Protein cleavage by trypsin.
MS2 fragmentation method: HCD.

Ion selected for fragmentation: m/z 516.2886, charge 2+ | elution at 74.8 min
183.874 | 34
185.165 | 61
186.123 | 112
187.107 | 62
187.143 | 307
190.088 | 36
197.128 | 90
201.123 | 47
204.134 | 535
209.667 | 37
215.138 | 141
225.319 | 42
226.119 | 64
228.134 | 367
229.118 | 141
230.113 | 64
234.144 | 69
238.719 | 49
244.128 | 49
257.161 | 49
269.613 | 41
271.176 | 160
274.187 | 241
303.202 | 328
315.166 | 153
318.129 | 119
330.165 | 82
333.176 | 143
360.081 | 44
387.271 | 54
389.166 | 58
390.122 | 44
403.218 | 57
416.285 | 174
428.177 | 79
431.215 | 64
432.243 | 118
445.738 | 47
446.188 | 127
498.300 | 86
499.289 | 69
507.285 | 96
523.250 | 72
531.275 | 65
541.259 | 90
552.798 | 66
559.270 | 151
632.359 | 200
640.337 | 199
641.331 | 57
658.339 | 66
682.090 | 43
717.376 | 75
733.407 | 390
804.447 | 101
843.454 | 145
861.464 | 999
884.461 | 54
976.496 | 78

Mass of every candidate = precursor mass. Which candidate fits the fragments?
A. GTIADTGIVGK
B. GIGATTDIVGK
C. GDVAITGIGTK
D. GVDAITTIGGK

B = GIGATTDIVGK. Ion matches (b and y): 4 for A, 8 for B, 0 for C and 2 for D.

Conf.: 0.99
Labelled peaks: [(186.12, "y2-H2O"), (187.11, "y2-NH3"), (201.12, "internal DI-CO"), (204.13, "y2"), (228.13, "b3"), (229.12, "internal DI"), (230.11, "internal GAT"), (303.20, "y3"), (318.13, "internal TTD"), (330.17, "internal TDI"), (389.17, "internal ATTD"), (416.29, "y4"), (431.22, "internal TTDI"), (507.29, "precursor-H2O^2"), (632.36, "y6"), (733.41, "y7"), (804.45, "y8"), (843.45, "y9-H2O"), (861.46, "y9")]